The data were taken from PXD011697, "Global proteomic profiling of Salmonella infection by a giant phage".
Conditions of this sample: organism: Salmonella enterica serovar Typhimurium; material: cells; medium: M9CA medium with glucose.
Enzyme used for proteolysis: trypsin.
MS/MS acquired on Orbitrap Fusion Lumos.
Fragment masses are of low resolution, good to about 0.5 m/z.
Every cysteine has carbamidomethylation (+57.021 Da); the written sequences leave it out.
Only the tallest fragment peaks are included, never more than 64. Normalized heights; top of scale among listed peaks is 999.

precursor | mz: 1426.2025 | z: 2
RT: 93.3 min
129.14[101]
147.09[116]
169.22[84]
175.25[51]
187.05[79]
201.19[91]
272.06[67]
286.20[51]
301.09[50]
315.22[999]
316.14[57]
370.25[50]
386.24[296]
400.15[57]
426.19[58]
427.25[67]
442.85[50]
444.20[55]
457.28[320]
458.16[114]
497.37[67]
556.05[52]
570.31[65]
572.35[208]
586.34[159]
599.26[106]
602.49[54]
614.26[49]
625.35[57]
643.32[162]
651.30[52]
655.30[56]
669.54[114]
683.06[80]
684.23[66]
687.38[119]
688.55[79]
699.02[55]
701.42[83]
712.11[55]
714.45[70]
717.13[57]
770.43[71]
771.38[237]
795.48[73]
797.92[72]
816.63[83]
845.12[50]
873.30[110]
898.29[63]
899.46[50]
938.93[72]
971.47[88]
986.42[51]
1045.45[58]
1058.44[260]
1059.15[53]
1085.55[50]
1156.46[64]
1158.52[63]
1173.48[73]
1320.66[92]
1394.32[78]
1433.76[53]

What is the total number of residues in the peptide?
A total of 29 residues.

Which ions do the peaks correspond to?
147.09 [y1+ +K], 315.22 [y3+ +PA], 386.24 [y4+ +A], 457.28 [y5+ +A], 572.35 [y6+ +D], 643.32 [y7+ +A], 714.45 [y8+ +A], 771.38 [y9+ +G], 971.47 [y11+ +AE], 1058.44 [y12+ +S], 1173.48 [y13+ +D], 1320.66 [y14+ +F], 1433.76 [y15+ +I], 187.05 [b2+ +VS], 286.20 [b3+ +V], 586.34 [b6+ +GDK], 687.38 [b7+ +T], 1045.45 [b11+], 1158.52 [b12+ +L], 129.14 [y1-H2O+], 201.19 [y2-NH3+], 625.35 [y7-H2O+], 1156.46 [y13-NH3+], 169.22 [b2-H2O+]

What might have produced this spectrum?
VSVGDKTETGALIM[Oxidation]IFDSAEGAADAAPAK
Reliability: 0.99